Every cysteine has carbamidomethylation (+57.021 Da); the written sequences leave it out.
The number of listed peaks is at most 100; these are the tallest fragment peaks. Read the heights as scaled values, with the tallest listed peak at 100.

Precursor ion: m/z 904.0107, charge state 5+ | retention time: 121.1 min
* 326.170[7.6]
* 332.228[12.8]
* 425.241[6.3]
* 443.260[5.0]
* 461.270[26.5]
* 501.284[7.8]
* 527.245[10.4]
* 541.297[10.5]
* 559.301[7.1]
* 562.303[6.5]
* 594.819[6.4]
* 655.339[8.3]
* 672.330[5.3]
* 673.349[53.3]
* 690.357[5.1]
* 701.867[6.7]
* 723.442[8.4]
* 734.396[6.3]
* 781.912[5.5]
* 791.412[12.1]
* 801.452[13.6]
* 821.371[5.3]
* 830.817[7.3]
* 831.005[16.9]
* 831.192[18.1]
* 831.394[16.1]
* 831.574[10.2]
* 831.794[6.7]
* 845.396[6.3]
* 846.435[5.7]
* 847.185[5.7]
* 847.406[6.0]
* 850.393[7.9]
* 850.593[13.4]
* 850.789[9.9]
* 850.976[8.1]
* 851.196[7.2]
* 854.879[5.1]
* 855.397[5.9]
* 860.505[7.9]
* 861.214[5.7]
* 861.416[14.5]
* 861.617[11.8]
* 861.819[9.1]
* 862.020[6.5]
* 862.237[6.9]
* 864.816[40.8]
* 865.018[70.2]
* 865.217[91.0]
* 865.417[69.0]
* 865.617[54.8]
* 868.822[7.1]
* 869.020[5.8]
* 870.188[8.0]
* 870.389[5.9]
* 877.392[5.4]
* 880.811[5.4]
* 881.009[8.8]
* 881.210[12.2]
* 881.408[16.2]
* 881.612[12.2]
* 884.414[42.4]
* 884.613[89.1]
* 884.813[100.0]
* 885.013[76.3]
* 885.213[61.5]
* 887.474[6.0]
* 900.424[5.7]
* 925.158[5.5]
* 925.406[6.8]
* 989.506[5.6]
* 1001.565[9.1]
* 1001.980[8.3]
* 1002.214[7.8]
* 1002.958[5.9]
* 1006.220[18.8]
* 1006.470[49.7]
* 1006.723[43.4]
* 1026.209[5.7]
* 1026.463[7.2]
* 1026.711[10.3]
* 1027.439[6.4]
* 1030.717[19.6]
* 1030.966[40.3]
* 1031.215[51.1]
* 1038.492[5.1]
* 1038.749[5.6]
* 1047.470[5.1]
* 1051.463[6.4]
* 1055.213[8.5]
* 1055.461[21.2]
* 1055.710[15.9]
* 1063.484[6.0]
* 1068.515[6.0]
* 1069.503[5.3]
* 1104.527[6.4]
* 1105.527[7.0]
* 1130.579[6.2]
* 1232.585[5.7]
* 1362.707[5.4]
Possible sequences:
#1 VAKPDLVHQEAVDKEES(+79.97)YES(+79.97)SGEHESLTMESLKPDEGKK, long shot
#2 VAKPDLVHQEAVDKEES(+79.97)YESS(+79.97)GEHESLTMESLKPDEGKK, long shot
#3 VAKPDLVHQEAVDKEESYES(+79.97)S(+79.97)GEHESLTMESLKPDEGKK, long shot
#4 VAKPDLVHQEAVDKEES(+79.97)YESSGEHES(+79.97)LTMESLKPDEGKK, long shot
These differ only in where the modification sits.
Measured neutral mass: 4515.017 Da
Annotation (best match):
- y3, 332.228
- y4, 461.270
- y6, 673.349
- y7, 801.452
- y9, 1001.565
- y9^2+, 501.284
- y12, 1362.707
- y14^2+, 781.912
- y15^2+, 846.435
- y18^3+, 672.330
- y26^3+, 1038.749
- b7, 723.442
- b8, 860.505
- b10^2+, 559.301
- b11^2+, 594.819
- b13^2+, 701.867
- y4-H2O, 443.260
- y6-H2O, 655.339
- b18-NH3^2+, 1051.463
- prec-H3PO4^5+, 884.414
- prec-H2O^5+, 900.424
- prec-H3PO4^5+ isotope, 884.613
- prec-H3PO4^5+ 2nd isotope, 884.813
- prec-H3PO4^5+ 3rd isotope, 885.013

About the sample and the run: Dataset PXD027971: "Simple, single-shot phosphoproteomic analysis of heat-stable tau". Species listed for the study: Macaca mulatta and Rattus norvegicus. Digested with trypsin. Instrument: Q Exactive.